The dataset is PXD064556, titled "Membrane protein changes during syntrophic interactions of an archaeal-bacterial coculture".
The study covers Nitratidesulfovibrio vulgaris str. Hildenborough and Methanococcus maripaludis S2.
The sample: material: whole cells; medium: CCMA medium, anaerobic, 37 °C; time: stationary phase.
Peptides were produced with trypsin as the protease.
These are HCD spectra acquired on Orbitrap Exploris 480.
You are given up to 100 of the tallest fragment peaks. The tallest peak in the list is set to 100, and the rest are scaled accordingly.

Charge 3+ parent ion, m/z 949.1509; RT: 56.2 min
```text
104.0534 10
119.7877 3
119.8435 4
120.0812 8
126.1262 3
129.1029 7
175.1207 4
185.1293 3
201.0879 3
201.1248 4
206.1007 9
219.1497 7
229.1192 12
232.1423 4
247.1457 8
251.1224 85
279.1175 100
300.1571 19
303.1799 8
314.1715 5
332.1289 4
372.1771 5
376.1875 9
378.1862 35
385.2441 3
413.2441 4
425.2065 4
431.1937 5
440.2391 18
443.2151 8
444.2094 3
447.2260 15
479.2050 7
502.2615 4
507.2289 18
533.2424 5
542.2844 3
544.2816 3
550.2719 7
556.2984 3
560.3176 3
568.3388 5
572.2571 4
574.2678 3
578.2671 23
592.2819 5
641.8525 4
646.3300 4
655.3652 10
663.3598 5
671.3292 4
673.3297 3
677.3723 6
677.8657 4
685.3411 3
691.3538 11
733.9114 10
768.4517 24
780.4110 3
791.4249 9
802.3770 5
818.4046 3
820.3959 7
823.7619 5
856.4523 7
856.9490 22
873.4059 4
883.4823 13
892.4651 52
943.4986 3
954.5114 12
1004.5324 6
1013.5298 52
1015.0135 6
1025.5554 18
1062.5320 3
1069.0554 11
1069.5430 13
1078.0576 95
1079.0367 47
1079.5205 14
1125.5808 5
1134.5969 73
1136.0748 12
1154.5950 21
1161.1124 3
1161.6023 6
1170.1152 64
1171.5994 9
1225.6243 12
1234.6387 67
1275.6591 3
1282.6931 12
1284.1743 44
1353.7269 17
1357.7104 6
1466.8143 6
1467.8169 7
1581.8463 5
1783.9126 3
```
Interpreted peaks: 175.1207 = y1, 232.1423 = y2, 303.1799 = y3, 440.2391 = y4, 568.3388 = y5, 655.3652 = y6, 768.4517 = y7, 883.4823 = y8, 954.5114 = y9, 1025.5554 = y10, 1154.5950 = y11, 1282.6931 = y12, 641.8525 = y12^2, 1353.7269 = y13, 677.3723 = y13^2, 1466.8143 = y14, 733.9114 = y14^2, 1581.8463 = y15, 791.4249 = y15^2, 856.9490 = y16^2, 1783.9126 = y17, 892.4651 = y17^2, 1013.5298 = y19^2, 1078.0576 = y20^2, 1134.5969 = y21^2, 1170.1152 = y22^2, 1234.6387 = y23^2, 1284.1743 = y24^2, 856.4523 = y24^3, 1357.7104 = y25^2, 279.1175 = b2, 378.1862 = b3, 507.2289 = b4, 578.2671 = b5, 691.3538 = b6, 820.3959 = b7, 1062.5320 = b9, 1004.5324 = y19-H2O^2, 1069.0554 = y20-H2O^2, 1069.5430 = y20-NH3^2, 1125.5808 = y21-H2O^2, 1161.1124 = y22-H2O^2, 1161.6023 = y22-NH3^2, 1225.6243 = y23-H2O^2, 1275.6591 = y24-NH3^2, 802.3770 = b7-H2O, 251.1224 = a2, 550.2719 = a5, 663.3598 = a6, 185.1293 = int AL, 201.0879 = int EA, 201.1248 = int LS, 219.1497 = int FV-CO, 229.1192 = int VE, 247.1457 = int FV, 300.1571 = int VEA, 314.1715 = int EAL, 372.1771 = int LEE, 376.1875 = int FVE, 413.2441 = int VEAL, 443.2151 = int EALE, 447.2260 = int FVEA, 104.0534 = imm M, 120.0812 = imm F, 1467.8169 = y14 M+1
Peptide: MFVEALEEIAMDIAKEAADLSKHAGR [confident, 99%]
Mass error: +5.6 ppm | Explained intensity: 85% | Cleavages seen: 24 of 25 | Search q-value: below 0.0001 | Protein match: Archaeal histone A (HMmA, Q6M085) | Taxon: Methanococcus maripaludis | Measured neutral mass: 2844.431 Da | Residues whose order the peaks leave open: E8-I9